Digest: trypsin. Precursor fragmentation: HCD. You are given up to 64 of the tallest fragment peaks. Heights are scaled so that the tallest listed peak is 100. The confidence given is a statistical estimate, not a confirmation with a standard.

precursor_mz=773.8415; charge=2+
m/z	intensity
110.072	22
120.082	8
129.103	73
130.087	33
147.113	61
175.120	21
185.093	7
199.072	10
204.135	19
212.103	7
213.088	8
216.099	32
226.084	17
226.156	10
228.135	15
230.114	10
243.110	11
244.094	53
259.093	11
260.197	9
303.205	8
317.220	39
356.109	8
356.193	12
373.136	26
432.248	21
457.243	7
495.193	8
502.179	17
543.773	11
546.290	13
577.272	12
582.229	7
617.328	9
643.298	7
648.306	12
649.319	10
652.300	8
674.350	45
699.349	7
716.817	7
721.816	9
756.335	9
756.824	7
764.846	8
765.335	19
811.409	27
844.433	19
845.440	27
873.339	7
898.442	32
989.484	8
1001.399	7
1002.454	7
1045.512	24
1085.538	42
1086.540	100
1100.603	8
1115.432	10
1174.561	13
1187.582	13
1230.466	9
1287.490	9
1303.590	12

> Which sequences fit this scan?
NEEEFSHGANN(+0.98)GLK (confidence 99%)

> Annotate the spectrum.
- 129.103: y1-H2O
- 147.113: y1
- 244.094: b2
- 674.350: y7
- 317.220: y3
- 130.087: y1-NH3
- 216.099: a2
- 898.442: y9
- 811.409: y8
- 373.136: b3
- 1045.512: y10
- 110.072: H immonium
- 432.248: y4
- 765.335: precursor-NH3++
- 502.179: b4
- 226.084: b2-H2O
- 1174.561: y11
- 546.290: y5
- 1303.590: y12
- 243.110: int GAN
- 259.093: int EE
- 1115.432: b10
- 260.197: y2
- 1230.466: b11
- 617.328: y6
- 1287.490: b12
- 652.300: y12++
- 356.109: b3-NH3
- 120.082: F immonium
- 764.846: precursor-H2O++
- 1001.399: b9
- 716.817: y13++
- 873.339: b7
- 643.298: y12-H2O++

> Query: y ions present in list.
y1, y2, y3, y4, y5, y6, y7, y8, y9, y10, y11, y12 and y13.

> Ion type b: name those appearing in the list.
b2, b3, b4, b7, b9, b10, b11 and b12.

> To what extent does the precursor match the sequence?
Calculated m/z 773.8421 implies an error of -0.7 ppm.